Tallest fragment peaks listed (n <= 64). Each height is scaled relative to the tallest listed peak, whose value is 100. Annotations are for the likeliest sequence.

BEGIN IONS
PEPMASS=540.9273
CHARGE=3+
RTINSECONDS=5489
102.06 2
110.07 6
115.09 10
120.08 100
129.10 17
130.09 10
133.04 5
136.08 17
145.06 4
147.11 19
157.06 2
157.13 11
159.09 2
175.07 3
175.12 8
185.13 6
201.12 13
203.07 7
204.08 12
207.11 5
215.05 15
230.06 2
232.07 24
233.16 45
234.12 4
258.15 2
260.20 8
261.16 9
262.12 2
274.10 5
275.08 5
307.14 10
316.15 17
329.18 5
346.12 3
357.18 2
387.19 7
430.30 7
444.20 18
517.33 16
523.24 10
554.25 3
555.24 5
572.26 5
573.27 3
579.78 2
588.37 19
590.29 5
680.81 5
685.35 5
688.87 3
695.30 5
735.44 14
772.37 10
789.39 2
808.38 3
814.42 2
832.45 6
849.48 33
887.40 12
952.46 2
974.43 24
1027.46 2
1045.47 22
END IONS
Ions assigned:
  120.08 imm F
  233.16 a2
  974.43 y8
  1045.47 y9
  147.11 y1
  444.20 y3
  316.15 int. ISD
  129.10 y1-18
  201.12 int. IS
  887.40 y7
  157.13 int. IA-28
  523.24 y9(2+)
  307.14 y2
  772.37 y6
  130.09 y1-17
  261.16 b2
  387.19 int. SDIA
  203.07 int. SD
  110.07 imm H
  185.13 int. IA
  133.04 imm C(cam)
  555.24 y4-17
  274.10 int. ASD
  329.18 int. SLQ
  685.35 y5
  680.81 y12(2+)
  572.26 y4
  175.07 int. SD-28
  554.25 y4-18
  1027.46 y9-18
  579.78 y10(2+)
Match: FISDIASDSLQHC[+57.0215]K (confident)
Modifications: carbamidomethylation on C13; Theoretical neutral mass: 1619.7614 Da; Mass error: -0.8 ppm; Explained intensity: 63%; Cleavages seen: 11 of 13; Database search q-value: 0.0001; Precursor neutral mass: 1619.760 Da; Order taken from the database: F1-I2, S3-D4

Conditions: Digest: trypsin. The peptides were measured on Q Exactive.